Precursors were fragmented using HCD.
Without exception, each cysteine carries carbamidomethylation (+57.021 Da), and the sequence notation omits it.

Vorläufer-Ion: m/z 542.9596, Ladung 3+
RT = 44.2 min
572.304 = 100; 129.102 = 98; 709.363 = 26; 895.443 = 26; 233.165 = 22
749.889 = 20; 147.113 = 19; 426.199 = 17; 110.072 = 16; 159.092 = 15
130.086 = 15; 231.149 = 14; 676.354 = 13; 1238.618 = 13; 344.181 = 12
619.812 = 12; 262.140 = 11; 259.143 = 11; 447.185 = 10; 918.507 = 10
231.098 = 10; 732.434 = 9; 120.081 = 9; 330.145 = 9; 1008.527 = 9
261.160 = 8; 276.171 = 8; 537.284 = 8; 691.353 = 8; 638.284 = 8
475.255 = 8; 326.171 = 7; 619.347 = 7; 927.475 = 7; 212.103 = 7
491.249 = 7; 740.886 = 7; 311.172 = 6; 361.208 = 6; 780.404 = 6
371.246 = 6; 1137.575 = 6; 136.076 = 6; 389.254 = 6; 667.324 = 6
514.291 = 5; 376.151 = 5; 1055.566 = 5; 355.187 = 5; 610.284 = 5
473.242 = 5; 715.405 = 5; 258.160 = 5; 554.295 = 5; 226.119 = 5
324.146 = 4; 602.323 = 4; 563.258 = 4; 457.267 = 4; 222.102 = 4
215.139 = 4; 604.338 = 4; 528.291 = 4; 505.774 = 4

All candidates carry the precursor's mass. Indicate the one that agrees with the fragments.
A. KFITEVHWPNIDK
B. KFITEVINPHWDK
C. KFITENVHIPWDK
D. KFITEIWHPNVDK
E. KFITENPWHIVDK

D.

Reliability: very strong, 99%
Annotated peaks:
110.07  imm(H)
120.08  imm(F)
129.10  y1-H2O
130.09  y1-NH3
147.11  y1
159.09  imm(W)
212.10  int. PN
215.14  int. IT
231.10  int. TE
233.17  int. FI-CO
258.16  b2-H2O
259.14  b2-NH3
261.16  int. FI
262.14  y2
276.17  b2
311.17  int. PNV
324.15  int. WH
344.18  y3-NH3
355.19  y6^2+
361.21  y3
371.25  b3-H2O
389.25  b3
426.20  int. PNVD
457.27  int. ITEI
475.26  y4
491.25  int. FITE
528.29  b8^2+
537.28  parent-NH3^3+
554.30  y5-H2O
572.30  y5
602.32  b5-NH3
619.35  b5
619.81  y10^2+
676.35  y11^2+
691.35  y6-H2O
709.36  y6
715.41  b6-NH3
732.43  b6
740.89  b12^2+
749.89  y12^2+
895.44  y7
918.51  b7
1008.53  y8
1055.57  b8
1137.58  y9
1238.62  y10